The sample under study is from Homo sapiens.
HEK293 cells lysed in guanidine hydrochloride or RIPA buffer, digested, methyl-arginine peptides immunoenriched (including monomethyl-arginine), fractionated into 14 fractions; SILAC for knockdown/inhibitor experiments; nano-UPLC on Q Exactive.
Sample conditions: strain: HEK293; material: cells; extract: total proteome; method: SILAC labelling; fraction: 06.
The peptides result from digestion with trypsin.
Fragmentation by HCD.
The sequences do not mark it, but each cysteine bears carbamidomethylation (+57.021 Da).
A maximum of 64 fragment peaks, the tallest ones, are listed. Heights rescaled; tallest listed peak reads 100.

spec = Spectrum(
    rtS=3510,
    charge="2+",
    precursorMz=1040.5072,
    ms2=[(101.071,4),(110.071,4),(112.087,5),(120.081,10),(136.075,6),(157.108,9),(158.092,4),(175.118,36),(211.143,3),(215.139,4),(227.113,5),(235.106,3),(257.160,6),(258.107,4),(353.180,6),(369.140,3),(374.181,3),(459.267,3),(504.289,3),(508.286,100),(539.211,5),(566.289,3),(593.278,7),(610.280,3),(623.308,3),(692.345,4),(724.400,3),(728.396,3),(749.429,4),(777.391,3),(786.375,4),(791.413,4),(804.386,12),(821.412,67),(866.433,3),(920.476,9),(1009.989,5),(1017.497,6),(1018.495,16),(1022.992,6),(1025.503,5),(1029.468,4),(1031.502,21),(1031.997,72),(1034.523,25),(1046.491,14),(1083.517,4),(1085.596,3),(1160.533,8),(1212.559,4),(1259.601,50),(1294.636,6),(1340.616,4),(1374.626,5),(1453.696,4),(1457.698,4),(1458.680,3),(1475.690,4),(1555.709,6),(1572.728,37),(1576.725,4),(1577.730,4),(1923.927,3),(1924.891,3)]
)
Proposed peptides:
* RSFITTDVNPYYDSFVR, 99%
Modified residues: none; Precursor mass error: -3.0 ppm; Share of listed intensity explained: 82%; Cleavages seen: 10 of 16; Protein: Leucine--tRNA ligase, cytoplasmic (LARS1, Q9P2J5); Species: Homo sapiens
Fragment annotation: imm(R-NH3) (112.087), imm(F) (120.081), imm(Y) (136.075), y1-H2O (157.108), y1-NH3 (158.092), y1 (175.118), int(IT) (215.139), b2-NH3 (227.113), int(SF) (235.106), y2-NH3 (257.160), b3-NH3 (374.181), b4 (504.289), y4 (508.286), int(PYYD) (539.211), b10²⁺ (566.289), y5 (623.308), y6 (786.375), b7-NH3 (804.386), b7 (821.412), b8 (920.476), b9-NH3 (1017.497), y8-NH3 (1029.468), p-H2O²⁺ (1031.502), p-NH3²⁺ (1031.997), b9 (1034.523), y8 (1046.491), y9 (1160.533), y10 (1259.601), b11 (1294.636), y11 (1374.626), b12 (1457.698), b13-NH3 (1555.709), b13 (1572.728), y13 (1576.725), y13 M+1 (1577.730)